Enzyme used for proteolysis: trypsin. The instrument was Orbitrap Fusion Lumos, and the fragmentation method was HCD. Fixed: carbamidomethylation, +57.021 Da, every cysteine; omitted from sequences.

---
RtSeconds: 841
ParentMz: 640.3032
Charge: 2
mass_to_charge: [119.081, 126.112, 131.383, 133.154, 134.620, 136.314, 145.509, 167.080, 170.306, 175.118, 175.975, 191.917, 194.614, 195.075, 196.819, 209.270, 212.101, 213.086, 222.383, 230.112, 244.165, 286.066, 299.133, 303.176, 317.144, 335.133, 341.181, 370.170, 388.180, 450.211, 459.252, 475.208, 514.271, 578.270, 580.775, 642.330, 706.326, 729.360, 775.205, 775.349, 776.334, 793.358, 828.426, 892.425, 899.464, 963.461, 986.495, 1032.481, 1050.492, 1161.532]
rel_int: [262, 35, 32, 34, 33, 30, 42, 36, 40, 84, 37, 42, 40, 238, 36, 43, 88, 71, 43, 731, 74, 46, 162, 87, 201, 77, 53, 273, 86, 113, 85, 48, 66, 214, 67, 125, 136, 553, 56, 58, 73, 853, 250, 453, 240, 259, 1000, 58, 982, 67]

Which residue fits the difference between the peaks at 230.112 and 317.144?
Peak-to-peak difference 87.032; matches serine (S), residue mass 87.032.

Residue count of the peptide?
Length: 11 residues.

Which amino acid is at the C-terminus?
Arginine (R)

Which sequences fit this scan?
TQSAVSQQM(ox)QR [99%]

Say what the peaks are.
y9-CH4SO: 986.50
y9: 1050.49
y6: 793.36
b2: 230.11
y6-CH4SO: 729.36
y7: 892.43
b4-H2O: 370.17
y8: 963.46
y7-CH4SO: 828.43
y8-CH4SO: 899.46
y4: 578.27
b3: 317.14
b3-H2O: 299.13
y5: 706.33
y5-CH4SO: 642.33
y3: 450.21
b2-H2O: 212.10
y2: 303.18
b4: 388.18
y1: 175.12
y6-NH3: 776.33
b2-NH3: 213.09
y10-H2O^2: 580.78
y10-NH3: 1161.53
y4-CH4SO: 514.27
y6-H2O: 775.35
y9-H2O: 1032.48

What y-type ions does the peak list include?
y1, y2, y3, y4, y5, y6, y7, y8 and y9.

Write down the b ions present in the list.
b2, b3 and b4.

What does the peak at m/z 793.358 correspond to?
What appears at m/z 793.358 is y6, namely the last 6 residues (SQQMQR), charge 1+.

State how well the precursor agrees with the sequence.
The m/z should be 640.3066 in theory, so the error is -5.3 ppm.